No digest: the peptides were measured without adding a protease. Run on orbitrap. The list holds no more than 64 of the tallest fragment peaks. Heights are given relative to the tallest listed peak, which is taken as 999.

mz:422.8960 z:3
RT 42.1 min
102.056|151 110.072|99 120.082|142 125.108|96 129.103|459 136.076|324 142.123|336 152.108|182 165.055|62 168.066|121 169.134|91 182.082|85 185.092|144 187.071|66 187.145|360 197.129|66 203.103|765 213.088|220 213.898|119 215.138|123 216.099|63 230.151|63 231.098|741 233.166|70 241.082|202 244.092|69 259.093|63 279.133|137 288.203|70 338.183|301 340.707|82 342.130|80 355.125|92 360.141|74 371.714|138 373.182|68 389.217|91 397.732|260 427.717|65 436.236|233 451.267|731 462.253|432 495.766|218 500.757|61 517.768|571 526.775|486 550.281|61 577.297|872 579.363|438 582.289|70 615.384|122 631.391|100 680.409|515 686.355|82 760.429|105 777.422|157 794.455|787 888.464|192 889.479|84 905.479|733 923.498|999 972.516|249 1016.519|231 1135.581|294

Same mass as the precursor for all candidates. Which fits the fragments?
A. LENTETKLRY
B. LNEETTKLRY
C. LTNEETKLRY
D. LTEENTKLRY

LTEENTKLRY (D).

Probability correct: 99%
Peak annotations: y1 = 182.082 | y2 = 338.183 | y3 = 451.267 | y4 = 579.363 | y5 = 680.409 | y5²⁺ = 340.707 | y6 = 794.455 | y6²⁺ = 397.732 | y7 = 923.498 | y7²⁺ = 462.253 | y8²⁺ = 526.775 | y9²⁺ = 577.297 | b2 = 215.138 | y6-NH3 = 777.422 | y6-NH3²⁺ = 389.217 | y7-H2O = 905.479 | y8-H2O²⁺ = 517.768 | y9-H2O = 1135.581 | b2-H2O = 197.129 | a2 = 187.145 | internal TE-CO = 203.103 | internal TE-H2O = 213.088 | internal NT = 216.099 | internal TK = 230.151 | internal TE = 231.098 | internal EE-H2O = 241.082 | internal EN = 244.092 | internal EE = 259.093 | internal TEE-H2O = 342.130 | internal TEE = 360.141 | imm(E) = 102.056 | imm(Y) = 136.076